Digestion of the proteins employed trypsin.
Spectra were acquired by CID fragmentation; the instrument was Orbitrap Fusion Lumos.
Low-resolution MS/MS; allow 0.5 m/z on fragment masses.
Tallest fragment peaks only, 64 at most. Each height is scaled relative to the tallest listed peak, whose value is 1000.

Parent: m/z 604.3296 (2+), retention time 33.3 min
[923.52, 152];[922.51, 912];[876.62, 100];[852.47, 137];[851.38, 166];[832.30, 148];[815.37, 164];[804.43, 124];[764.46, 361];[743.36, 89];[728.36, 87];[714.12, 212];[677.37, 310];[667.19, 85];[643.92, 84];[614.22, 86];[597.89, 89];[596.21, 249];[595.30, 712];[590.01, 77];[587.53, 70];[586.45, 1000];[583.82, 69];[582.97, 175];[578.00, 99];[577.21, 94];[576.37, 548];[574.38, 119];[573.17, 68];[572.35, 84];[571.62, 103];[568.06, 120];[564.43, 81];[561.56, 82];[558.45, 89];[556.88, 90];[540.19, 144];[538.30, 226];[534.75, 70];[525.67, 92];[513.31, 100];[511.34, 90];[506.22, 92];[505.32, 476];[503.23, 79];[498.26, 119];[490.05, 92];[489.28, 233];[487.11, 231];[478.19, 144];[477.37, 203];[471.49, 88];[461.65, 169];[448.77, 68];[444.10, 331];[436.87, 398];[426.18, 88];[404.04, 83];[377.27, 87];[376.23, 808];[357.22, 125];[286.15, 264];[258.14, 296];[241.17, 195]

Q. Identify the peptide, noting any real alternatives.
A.
* WVASSTAEK[+229.1629] (confidence 99%)

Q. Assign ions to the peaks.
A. a2 (258.14), b2 (286.15), b3 (357.22), y1 (376.23), y1 13C (377.27), b4-H2O or y6++ (426.18), b4 (444.10), a5 (503.23), y2 (505.32), y2 13C (506.22), y8++ (511.34), b5-H2O (513.31), y3 (576.37), y3 13C (577.21), precursor-H2O++ (595.30), b6-H2O (614.22), y4 (677.37), y5 (764.46), b8 (832.30), y6 (851.38), y7 (922.51), y7 13C (923.52)